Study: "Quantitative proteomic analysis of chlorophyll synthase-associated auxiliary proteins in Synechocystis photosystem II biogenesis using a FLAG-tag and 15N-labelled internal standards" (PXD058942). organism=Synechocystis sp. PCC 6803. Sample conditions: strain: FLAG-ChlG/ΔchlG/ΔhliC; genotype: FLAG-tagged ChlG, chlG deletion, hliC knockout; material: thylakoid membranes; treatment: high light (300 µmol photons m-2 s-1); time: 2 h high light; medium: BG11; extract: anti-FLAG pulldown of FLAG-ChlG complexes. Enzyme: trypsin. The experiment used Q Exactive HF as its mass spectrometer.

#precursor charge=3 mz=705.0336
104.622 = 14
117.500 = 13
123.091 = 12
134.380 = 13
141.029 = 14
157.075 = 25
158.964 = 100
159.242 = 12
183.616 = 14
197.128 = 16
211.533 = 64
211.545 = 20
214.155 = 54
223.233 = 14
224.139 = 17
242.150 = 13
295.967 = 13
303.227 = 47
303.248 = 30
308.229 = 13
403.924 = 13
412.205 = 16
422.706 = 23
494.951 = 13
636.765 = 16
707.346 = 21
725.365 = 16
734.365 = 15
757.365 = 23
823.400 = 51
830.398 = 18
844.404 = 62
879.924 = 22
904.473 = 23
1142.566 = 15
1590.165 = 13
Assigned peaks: y5 = 707.35 | y6 = 844.40 | y6(2+) = 422.71 | y9 = 1142.57 | y13(2+) = 830.40 | y14(2+) = 879.92 | b2 = 242.15 | y12-NH3(2+) = 757.37 | b2-H2O = 224.14 | a2 = 214.16
Top hit: QIIVEQM[Oxidation]INAIHQEFQR, probability 0.90
Matched intensity: 30%
From protein: Slr0909 protein (slr0909, Q55375)
Location: 90-106
Taxon: Synechocystis sp.
Observed mass: 2112.079 Da
Residues whose order the peaks leave open: Q1-I2, E5-I8, N9-I11, Q13-R17